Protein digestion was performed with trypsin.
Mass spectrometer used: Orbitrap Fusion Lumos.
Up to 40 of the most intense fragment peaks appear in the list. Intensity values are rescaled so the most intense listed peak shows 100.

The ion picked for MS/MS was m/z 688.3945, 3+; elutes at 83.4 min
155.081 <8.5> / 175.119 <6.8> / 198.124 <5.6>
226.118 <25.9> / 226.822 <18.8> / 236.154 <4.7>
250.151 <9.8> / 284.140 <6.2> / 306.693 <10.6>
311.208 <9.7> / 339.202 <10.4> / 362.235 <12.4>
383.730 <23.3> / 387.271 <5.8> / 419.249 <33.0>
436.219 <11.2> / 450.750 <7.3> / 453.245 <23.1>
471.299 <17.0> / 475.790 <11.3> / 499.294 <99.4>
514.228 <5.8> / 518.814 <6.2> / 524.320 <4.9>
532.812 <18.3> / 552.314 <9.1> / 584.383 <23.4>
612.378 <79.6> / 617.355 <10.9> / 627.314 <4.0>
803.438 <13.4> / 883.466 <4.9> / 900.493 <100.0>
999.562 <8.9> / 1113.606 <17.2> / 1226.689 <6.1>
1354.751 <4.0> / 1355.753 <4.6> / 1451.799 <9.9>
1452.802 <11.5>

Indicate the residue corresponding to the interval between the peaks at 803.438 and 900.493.
It works out to 97.055, which fits proline (P) (residue mass 97.053).

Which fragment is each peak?
175.119 -> y1 +R | 387.271 -> y3 +LV | 617.355 -> y5 +TE | 803.438 -> y6 +W | 900.493 -> y7 +P | 450.750 -> y7 2+ | 999.562 -> y8 +V | 1113.606 -> y9 +N | 1226.689 -> y10 +L | 1354.751 -> y12 +GA | 1451.799 -> y13 +P | 362.235 -> b1 +[+304.2071]-G | 499.294 -> b2 +H | 250.151 -> b2 2+ | 612.378 -> b3 +I | 306.693 -> b3 2+ | 383.730 -> b5 2+ +PG | 419.249 -> b6 2+ +A | 475.790 -> b7 2+ +L | 532.812 -> b8 2+ +N | 883.466 -> y7-NH3 | 471.299 -> a2 | 584.383 -> a3 | 155.081 -> int. PG | 226.118 -> int. PGA | 284.140 -> int. PW | 339.202 -> int. IPGA | 453.245 -> int. PGALN | 514.228 -> int. PWTE | 552.314 -> int. PGALNV | 627.314 -> int. PWTEL | 1355.753 -> y12 isotope | 1452.802 -> y13 isotope

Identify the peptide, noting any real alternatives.
[+304.2071]-GHIPGALNVPWTELVR
Reliability: almost certain
Other candidates: nothing close